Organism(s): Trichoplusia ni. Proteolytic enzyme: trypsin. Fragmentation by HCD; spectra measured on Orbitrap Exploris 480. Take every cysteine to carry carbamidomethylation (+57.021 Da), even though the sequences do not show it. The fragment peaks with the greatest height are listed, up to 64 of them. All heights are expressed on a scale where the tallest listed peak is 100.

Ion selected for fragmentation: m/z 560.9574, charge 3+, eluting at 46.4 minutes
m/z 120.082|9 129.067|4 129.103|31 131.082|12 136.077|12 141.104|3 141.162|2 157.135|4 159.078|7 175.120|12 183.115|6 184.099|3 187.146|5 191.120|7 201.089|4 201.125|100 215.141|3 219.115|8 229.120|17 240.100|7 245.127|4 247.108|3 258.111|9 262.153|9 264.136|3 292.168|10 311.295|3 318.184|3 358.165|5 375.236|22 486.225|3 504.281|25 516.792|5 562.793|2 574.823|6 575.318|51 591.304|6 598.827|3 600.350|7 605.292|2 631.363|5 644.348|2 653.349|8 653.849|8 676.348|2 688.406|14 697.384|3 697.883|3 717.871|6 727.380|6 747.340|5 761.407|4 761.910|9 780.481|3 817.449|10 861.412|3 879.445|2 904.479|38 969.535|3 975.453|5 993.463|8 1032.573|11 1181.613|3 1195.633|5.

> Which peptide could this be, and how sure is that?
DLEQYKSEIAELSR (0.90)

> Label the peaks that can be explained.
201.13	a2+
575.32	y5+
904.48	y8+
504.28	y4+
375.24	y3+
229.12	b2+
688.41	y6+
136.08	Imm-Y
175.12	y1+
1032.57	y9+
817.45	y7+
292.17	internal YK
258.11	internal EQ
262.15	y2+
993.46	b8+
653.85	y11-NH3++
653.35	y11-H2O++
240.10	internal EQ-H2O
717.87	y12-H2O++
358.17	b3+
1195.63	y10+
516.79	y9++
975.45	b8-H2O+
245.13	y2-NH3+
201.09	internal AE
486.23	b4+

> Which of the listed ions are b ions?
b2, b3, b4 and b8.

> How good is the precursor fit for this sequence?
By calculation the m/z is 560.9528, which means an error of +8.2 ppm.

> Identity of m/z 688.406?
m/z 688.406 is assigned as y6+, that is, the last 6 residues (IAELSR), charge 1+.